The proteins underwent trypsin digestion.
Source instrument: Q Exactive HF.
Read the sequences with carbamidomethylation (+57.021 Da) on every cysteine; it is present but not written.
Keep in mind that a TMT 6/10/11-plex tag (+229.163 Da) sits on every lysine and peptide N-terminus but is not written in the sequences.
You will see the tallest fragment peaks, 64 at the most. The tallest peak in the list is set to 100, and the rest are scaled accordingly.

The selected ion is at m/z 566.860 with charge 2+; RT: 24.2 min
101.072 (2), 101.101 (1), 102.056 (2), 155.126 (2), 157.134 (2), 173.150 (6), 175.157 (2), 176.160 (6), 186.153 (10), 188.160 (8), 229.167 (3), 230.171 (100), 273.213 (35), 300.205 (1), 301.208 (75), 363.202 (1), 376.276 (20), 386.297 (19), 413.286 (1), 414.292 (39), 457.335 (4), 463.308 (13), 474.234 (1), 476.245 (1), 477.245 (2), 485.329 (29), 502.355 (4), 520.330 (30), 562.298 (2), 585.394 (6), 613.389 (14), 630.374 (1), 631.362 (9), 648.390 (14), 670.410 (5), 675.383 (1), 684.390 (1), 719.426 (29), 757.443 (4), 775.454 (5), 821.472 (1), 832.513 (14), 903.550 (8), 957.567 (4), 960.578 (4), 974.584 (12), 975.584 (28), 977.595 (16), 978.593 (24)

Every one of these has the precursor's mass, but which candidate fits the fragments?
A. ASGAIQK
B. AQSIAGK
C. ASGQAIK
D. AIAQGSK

Select D (AIAQGSK).

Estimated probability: 0.99
Annotated peaks: Imm-Q at 101.072, intact tag at 230.171, a1 at 273.213, b1 at 301.208, y1 at 376.276, a2 at 386.297, b2 at 414.292, a3 at 457.335, y2 at 463.308, b3 at 485.329, y3 at 520.330, a4 at 585.394, b4 at 613.389, y4-18 at 630.374, y4-17 at 631.362, y4 at 648.390, b5 at 670.410, y5 at 719.426, b6 at 757.443, y6 at 832.513